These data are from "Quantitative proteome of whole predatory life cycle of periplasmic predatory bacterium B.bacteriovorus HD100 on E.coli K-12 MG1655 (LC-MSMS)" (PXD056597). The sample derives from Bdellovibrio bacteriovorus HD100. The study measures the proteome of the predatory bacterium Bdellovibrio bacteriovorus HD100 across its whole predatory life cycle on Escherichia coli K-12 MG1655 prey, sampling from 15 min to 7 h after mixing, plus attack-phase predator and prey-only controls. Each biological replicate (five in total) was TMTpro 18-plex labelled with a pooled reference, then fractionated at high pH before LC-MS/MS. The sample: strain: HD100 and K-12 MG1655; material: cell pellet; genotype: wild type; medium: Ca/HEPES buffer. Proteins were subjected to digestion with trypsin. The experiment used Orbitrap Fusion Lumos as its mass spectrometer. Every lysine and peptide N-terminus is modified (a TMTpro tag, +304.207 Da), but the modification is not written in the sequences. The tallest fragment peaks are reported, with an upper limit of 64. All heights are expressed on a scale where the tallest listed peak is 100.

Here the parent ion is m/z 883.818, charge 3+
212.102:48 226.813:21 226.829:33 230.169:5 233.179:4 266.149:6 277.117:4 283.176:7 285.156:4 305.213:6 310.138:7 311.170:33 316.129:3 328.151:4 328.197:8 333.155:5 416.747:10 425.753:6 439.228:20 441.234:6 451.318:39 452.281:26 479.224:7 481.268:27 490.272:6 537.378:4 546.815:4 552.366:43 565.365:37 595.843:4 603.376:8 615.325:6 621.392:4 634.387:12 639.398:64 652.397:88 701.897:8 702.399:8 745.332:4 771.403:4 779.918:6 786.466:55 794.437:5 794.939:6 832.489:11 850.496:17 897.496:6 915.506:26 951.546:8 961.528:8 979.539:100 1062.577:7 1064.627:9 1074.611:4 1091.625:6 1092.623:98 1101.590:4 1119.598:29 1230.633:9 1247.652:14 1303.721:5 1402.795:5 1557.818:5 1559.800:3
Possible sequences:
* FLSPTELPNVQGFEFSTK, probability 0.99
Modifications: only the fixed ones | Formula: C111[13C]14H191N23[15N]4O35 | Monoisotopic mass: 2648.4347 Da | Share of listed intensity explained: 80% | Bond coverage: 15 of 17 | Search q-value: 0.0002 | Precursor neutral mass: 2648.432 Da | Stretches of unproven order: P4-T5, P8-N9
Peaks accounted for:
212.102 48 int(PN)
226.813 21 ?
226.829 33 ?
230.169 5 ?
233.179 4 ?
266.149 6 ?
277.117 4 int(FE)
283.176 7 ?
285.156 4 int(VQG)
305.213 6 whole tag
310.138 7 int(PTE-H2O)
311.170 33 int(PNV)
316.129 3 ?
328.151 4 int(PTE)
328.197 8 ?
333.155 5 int(QGF)
416.747 10 ?
425.753 6 ?
439.228 20 int(PNVQ)
441.234 6 int(PTEL)
451.318 39 y1
452.281 26 b1
479.224 7 ?
481.268 27 ?
490.272 6 ?
537.378 4 ?
546.815 4 ?
552.366 43 y2
565.365 37 b2
595.843 4 ?
603.376 8 ?
615.325 6 y8-H2O++
621.392 4 y3-H2O
634.387 12 b3-H2O
639.398 64 y3
652.397 88 b3
701.897 8 ?
702.399 8 ?
745.332 4 ?
771.403 4 ?
779.918 6 ?
786.466 55 y4
794.437 5 ?
794.939 6 ?
832.489 11 b5-H2O
850.496 17 b5
897.496 6 y5-H2O
915.506 26 y5
951.546 8 a6
961.528 8 b6-H2O
979.539 100 b6
1062.577 7 y6
1064.627 9 a7
1074.611 4 b7-H2O
1091.625 6 ?
1092.623 98 b7
1101.590 4 y7-H2O
1119.598 29 y7
1230.633 9 y8-NH3
1247.652 14 y8
1303.721 5 b9
1402.795 5 b10
1557.818 5 y11
1559.800 3 ?